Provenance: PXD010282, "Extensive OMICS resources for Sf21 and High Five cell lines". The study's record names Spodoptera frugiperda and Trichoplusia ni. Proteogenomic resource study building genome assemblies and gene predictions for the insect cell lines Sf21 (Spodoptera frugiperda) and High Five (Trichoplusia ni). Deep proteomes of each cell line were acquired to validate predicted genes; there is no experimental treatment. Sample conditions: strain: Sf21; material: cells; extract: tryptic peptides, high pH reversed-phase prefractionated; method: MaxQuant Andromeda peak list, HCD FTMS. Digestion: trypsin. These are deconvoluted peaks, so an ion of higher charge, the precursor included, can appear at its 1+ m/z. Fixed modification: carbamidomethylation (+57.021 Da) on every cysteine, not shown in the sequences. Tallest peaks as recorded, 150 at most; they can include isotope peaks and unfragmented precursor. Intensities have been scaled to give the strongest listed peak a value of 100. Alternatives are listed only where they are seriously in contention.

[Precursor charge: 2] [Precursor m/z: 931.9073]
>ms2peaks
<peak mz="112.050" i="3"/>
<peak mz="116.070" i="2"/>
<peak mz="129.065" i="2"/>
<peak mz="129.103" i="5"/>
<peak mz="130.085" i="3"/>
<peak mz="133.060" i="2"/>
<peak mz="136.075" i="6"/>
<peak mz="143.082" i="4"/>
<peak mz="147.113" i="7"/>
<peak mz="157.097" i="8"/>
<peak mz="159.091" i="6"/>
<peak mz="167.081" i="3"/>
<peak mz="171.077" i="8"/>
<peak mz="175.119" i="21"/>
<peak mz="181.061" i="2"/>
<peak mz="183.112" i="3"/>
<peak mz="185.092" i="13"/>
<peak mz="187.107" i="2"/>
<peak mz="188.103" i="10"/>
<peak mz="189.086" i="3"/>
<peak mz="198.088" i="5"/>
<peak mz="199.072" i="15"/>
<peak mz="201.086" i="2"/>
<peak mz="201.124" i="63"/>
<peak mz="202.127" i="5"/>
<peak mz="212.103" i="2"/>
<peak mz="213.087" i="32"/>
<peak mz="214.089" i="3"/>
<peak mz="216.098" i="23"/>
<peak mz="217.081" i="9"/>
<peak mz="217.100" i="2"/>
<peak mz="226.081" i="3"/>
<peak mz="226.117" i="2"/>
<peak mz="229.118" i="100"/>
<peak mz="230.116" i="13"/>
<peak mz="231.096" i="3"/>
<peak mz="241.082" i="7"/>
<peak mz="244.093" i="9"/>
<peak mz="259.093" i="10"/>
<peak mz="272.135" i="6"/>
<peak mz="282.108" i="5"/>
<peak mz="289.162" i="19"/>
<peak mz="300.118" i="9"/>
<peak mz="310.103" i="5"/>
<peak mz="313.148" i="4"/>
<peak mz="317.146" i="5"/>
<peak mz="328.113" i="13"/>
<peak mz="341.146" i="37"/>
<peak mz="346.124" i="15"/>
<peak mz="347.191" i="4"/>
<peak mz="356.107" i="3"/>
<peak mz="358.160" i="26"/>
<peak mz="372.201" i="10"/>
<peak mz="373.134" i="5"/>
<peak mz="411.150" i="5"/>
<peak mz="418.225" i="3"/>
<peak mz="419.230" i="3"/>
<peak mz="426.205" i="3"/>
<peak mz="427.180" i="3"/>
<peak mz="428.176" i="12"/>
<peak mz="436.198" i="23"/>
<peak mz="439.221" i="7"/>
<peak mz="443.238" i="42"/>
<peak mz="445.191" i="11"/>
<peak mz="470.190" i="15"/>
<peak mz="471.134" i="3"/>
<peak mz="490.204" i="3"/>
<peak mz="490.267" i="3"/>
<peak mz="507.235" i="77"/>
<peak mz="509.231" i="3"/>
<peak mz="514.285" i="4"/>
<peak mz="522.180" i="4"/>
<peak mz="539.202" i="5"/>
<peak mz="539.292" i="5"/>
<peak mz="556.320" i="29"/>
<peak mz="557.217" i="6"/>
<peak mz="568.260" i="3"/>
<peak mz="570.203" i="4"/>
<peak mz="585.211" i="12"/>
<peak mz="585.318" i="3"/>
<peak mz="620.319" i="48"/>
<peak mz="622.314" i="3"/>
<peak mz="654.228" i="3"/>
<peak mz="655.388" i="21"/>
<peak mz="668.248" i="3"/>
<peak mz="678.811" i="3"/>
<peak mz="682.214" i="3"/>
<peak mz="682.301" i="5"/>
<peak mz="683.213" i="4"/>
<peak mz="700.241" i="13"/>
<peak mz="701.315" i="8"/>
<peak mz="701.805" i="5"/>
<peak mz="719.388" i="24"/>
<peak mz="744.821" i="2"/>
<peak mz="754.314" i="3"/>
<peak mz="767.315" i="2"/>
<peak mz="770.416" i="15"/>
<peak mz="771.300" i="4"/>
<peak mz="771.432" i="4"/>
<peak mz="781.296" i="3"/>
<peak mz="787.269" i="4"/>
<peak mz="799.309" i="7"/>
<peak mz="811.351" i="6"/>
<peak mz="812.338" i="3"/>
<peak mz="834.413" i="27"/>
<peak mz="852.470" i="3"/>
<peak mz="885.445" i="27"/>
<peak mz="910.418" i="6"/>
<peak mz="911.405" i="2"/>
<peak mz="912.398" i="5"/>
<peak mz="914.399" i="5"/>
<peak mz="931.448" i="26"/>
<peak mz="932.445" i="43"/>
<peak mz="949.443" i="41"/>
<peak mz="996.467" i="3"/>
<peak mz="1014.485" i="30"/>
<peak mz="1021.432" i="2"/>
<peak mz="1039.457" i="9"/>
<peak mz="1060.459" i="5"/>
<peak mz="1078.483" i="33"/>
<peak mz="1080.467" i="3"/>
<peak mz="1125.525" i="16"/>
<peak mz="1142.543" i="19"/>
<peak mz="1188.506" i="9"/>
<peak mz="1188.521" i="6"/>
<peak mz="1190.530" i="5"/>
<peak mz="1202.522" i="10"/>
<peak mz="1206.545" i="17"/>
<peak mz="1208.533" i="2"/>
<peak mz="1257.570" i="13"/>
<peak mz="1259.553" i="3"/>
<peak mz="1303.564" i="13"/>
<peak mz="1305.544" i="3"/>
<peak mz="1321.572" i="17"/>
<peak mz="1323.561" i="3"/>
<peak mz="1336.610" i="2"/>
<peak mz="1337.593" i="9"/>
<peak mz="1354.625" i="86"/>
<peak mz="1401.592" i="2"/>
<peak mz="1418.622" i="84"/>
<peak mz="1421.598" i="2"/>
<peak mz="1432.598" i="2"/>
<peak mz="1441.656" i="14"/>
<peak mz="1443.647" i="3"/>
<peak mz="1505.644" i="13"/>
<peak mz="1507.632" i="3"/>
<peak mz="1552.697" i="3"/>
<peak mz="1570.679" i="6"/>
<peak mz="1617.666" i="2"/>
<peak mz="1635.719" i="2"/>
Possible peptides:
1. VEESPDQEDDVIAM[+15.9949]NR (confidence 99%)
Modifications: oxidation on M14 | Elemental formula: C74H119N21O33S | Calculated mass: 1861.8000 Da | Error: +0.0 ppm | Matched intensity: 73% | Neutral mass: 1861.800 Da
Assignments: 229.118 -> b2; 1354.625 -> y12-CH4SO; 1418.622 -> y12; 507.235 -> y4; 201.124 -> a2; 620.319 -> y5; 443.238 -> y4-CH4SO; 949.443 -> y8; 341.146 -> int PDQ; 1078.483 -> y9; 213.087 -> int PD; 1014.485 -> y9-CH4SO; 556.320 -> y5-CH4SO; 885.445 -> y8-CH4SO; 834.413 -> y7; 358.160 -> b3; 719.388 -> y6; 216.098 -> int DQ-CO; 436.198 -> y3; 655.388 -> y6-CH4SO; 175.119 -> y1; 1142.543 -> y10-CH4SO; 289.162 -> y2; 1206.545 -> y10; 1321.572 -> y11; 199.072 -> int ES-H2O; 470.190 -> int PDQE; 770.416 -> y7-CH4SO; 346.124 -> int EES; 1441.656 -> y13-CH4SO; 1257.570 -> y11-CH4SO; 700.241 -> int PDQEDD; 328.113 -> int EES-H2O; 1505.644 -> y13; 1303.564 -> y11-H2O; 185.092 -> int SP; 428.176 -> int SPDQ; 445.191 -> b4; 259.093 -> int EE; 372.201 -> y3-CH4SO; 300.118 -> int SPD; 244.093 -> int DQ; 217.081 -> int ES; 157.097 -> int SP-CO; 241.082 -> int EE-H2O; 272.135 -> y2-NH3; 373.134 -> int DQE; 202.127 -> a2+i; 282.108 -> int SPD-H2O; 427.180 -> b4-H2O; 189.086 -> int ES-CO; 214.089 -> int PD+i; 167.081 -> int SP-H2O; 490.204 -> y4-NH3; 231.096 -> int EE-CO; 1401.592 -> y12-NH3; 767.315 -> b7-H2O; 217.100 -> int DQ-CO+i; 744.821 -> y13-NH3(2+); 1617.666 -> y14-NH3